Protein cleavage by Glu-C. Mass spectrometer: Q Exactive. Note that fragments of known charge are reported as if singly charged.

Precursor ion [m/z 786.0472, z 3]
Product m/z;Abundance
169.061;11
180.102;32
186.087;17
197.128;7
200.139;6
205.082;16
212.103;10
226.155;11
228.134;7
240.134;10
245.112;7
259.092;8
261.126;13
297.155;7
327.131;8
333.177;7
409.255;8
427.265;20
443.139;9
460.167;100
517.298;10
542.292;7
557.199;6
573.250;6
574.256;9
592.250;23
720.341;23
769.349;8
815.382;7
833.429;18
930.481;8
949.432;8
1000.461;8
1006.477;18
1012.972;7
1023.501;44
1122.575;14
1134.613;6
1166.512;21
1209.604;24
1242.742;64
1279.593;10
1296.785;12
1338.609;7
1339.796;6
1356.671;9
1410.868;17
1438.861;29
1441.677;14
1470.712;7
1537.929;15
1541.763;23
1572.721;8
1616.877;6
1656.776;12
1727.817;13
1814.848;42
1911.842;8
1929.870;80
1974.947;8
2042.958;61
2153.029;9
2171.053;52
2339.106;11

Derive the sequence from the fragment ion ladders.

Precursor neutral mass is 2355.120 Da (m/z 786.0472, charge state 3+).

y series from the C-terminal end, starting value H2O + H+ (19.018):
y(n) 592.250: +573.232 = a gap that this step does not resolve
y(n) 720.341: +128.091 = K
y(n) 833.429: +113.088 = L/I
y(n) 1023.501: +190.072 = W(+3.99)
y(n) 1122.575: +99.074 = V
y(n) 1209.604: +87.029 = S
y(n) 1356.671: +147.067 = F
y(n) 1470.712: +114.041 = N
y(n) 1541.763: +71.051 = A
y(n) 1656.776: +115.013 = D
y(n) 1727.817: +71.041 = A
y(n) 1814.848: +87.031 = S
y(n) 1929.870: +115.022 = D
y(n) 2042.958: +113.088 = L/I
y(n) 2171.053: +128.095 = K
Last y ion to whole peptide (MH+): 185.07 = possibly A + N, or G + Q (order not shown)

b series (read from the N-terminus; start 1.007, a proton):
b2 186.087: +185.080 = possibly A + N, or G + Q (order not shown)
b4 427.265: +241.178 = possibly K + L/I (order not shown)
b5 542.292: +115.027 = D
b(n) 815.382: +273.090 = a gap that this step does not resolve
b(n) 1000.461: +185.079 = possibly A + N, or G + Q (order not shown)

Partial sequence: [gap 185.080]KLDSADANFSVW[+3.9949]LK[gap 573.232]. L stands for leucine or isoleucine, which have the same mass.

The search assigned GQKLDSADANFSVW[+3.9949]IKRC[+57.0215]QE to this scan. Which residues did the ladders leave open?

185.080 = GQ (calculated 185.080)
573.232 = RC[+57.0215]QE (calculated 573.233)
The peptide's calculated mass is 2355.128 Da.

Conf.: 90%
Explained peaks: {"1929.870": "y16", "2042.958": "y17", "2171.053": "y18", "1023.501": "y7", "1814.848": "y15", "1209.604": "y9", "592.250": "y4", "720.341": "y5", "1541.763": "y12", "427.265": "b4", "833.429": "y6", "1006.477": "y7-17", "186.087": "b2", "1122.575": "y8", "1727.817": "y14", "1656.776": "y13", "169.061": "b2-17", "1356.671": "y10", "2153.029": "y18-18", "1000.461": "b10", "409.255": "b4-18", "259.092": "y2-17", "1012.972": "y17-18^2", "815.382": "b8", "1470.712": "y11", "542.292": "b5", "297.155": "b3-17"}